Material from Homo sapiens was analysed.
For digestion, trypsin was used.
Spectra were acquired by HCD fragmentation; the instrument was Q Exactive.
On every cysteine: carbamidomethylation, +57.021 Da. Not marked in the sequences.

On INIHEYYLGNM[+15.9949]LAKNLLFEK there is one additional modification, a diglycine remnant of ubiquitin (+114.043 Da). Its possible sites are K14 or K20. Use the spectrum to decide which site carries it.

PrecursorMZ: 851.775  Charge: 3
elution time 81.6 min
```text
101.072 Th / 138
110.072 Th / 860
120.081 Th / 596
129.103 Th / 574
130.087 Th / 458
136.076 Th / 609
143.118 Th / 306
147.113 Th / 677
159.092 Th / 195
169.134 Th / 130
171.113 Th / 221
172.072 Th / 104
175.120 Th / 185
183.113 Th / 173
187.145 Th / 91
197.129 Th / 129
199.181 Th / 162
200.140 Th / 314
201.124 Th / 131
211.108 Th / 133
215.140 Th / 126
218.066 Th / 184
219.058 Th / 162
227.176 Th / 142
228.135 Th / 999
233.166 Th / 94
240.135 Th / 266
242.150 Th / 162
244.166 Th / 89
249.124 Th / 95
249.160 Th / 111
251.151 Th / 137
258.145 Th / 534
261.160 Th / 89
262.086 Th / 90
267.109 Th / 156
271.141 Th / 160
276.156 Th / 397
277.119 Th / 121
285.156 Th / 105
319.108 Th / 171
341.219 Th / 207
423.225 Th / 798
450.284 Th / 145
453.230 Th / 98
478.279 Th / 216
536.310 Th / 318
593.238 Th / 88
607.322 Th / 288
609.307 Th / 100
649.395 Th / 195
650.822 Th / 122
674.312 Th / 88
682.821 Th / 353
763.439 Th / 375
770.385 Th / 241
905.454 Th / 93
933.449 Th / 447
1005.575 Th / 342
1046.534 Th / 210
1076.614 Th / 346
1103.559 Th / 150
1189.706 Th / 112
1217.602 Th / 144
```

The residue carrying it is K14: INIHEYYLGNM[+15.9949]LAK[+114.0429]NLLFEK. What is seen for y1 at 147.113, y2 at 276.156 and y3 at 423.225 fits K14 and does not fit K20.

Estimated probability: 99%
Peaks accounted for: 147.113 y1 | 276.156 y2 | 423.225 y3 | 536.310 y4 | 649.395 y5 | 763.439 y6 | 1005.575 y7 | 1076.614 y8 | 1189.706 y9 | 228.135 b2 | 341.219 b3 | 478.279 b4 | 607.322 b5 | 770.385 b6 | 933.449 b7 | 1046.534 b8 | 1103.559 b9 | 1217.602 b10 | 609.307 b10++ | 682.821 b11++ | 129.103 y1-H2O | 130.087 y1-NH3 | 258.145 y2-H2O | 211.108 b2-NH3 | 674.312 b11-NH3++ | 200.140 a2 | 450.284 a4 | 905.454 a7 | 143.118 int LG-CO | 171.113 int LG | 172.072 int GN | 199.181 int LL-CO | 227.176 int LL | 233.166 int LF-CO | 249.124 int FE-CO | 251.151 int IH | 261.160 int LF | 262.086 int NM[+15.9949] | 267.109 int HE | 277.119 int FE | 285.156 int LGN | 319.108 int GNM[+15.9949] | 593.238 int HEYY | 110.072 imm H | 120.081 imm F | 136.076 imm Y